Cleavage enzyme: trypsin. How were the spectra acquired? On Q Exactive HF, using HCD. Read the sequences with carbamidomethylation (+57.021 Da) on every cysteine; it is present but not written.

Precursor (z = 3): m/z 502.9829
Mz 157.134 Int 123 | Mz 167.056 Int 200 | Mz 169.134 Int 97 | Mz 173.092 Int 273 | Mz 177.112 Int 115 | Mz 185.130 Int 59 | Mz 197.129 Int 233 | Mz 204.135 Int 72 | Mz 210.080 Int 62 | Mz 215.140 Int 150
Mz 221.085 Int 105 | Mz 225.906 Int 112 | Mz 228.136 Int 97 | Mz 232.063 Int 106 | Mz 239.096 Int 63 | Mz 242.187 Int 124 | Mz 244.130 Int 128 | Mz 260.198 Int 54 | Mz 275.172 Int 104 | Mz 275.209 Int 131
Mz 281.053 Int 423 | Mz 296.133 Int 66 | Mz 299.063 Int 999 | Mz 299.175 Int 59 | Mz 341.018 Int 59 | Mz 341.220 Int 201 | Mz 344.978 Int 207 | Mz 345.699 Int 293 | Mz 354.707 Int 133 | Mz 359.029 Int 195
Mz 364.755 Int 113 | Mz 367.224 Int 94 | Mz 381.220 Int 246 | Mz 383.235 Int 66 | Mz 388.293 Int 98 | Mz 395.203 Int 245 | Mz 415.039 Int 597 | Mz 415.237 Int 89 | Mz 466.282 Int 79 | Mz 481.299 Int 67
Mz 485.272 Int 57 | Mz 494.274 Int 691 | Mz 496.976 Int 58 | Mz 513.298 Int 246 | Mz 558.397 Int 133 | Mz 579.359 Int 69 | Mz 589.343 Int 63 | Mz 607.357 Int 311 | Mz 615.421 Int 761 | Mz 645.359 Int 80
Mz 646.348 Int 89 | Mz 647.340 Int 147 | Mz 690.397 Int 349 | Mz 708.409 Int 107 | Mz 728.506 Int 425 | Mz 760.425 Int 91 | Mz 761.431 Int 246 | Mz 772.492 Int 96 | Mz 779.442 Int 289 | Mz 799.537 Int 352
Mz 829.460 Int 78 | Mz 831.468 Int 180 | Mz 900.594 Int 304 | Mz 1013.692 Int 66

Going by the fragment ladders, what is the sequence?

With a charge of 3+, the precursor at m/z 502.9829 amounts to 1505.927 Da as a neutral molecule.

y ladder from the C-terminus, baseline water + proton = 19.018:
y2 275.209: +256.191 = a mass that would fit K + K
y3 388.293: +113.084 = L/I
y5 558.397: +170.104 = a gap that fits A + V, or G + L/I (order open)
y6 615.421: +57.024 = G
y7 728.506: +113.085 = L/I
y8 799.537: +71.031 = A
y9 900.594: +101.057 = T
y10 1013.692: +113.098 = L/I
Difference between MH+ and the last y ion: 493.24 = an open gap

b ladder as read from the N-terminus, with a proton (1.007) as the base:
b 296.133: +295.126 = an open gap
b 395.203: +99.070 = V
b 494.274: +99.071 = V
b 607.357: +113.083 = L/I
b 708.409: +101.052 = T
b 779.442: +71.033 = A

These steps get as far as (295.126 Da)VVLTALG(170.104 Da)L(256.191 Da), leaving the gaps open. L stands for leucine or isoleucine, which have the same mass.

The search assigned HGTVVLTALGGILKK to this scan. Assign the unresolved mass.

295.126: HGT, 295.128 by calculation
170.104: GI, 170.106 by calculation
256.191: KK, 256.190 by calculation
The whole peptide comes to 1505.929 Da, against 1505.927 measured.

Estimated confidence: 0.90
Fragment annotation: {"int. AL-CO": 157.134, "int. TA": 173.092, "int. AL": 185.130, "int. LT-H2O": 197.129, "int. LT": 215.140, "int. LGG": 228.136, "int. LK": 242.187, "y2": 275.209, "b3": 296.133, "int. LGGI": 341.220, "b7-H2O^2": 345.699, "b7^2": 354.707, "y7^2": 364.755, "b8-H2O^2": 381.220, "y3": 388.293, "b4": 395.203, "a5": 466.282, "b5": 494.274, "precursor-H2O^3": 496.976, "y5": 558.397, "a6": 579.359, "b6-H2O": 589.343, "b6": 607.357, "y6": 615.421, "b7-H2O": 690.397, "b7": 708.409, "y7": 728.506, "b8-H2O": 761.431, "b8": 779.442, "y8": 799.537, "y9": 900.594, "y10": 1013.692}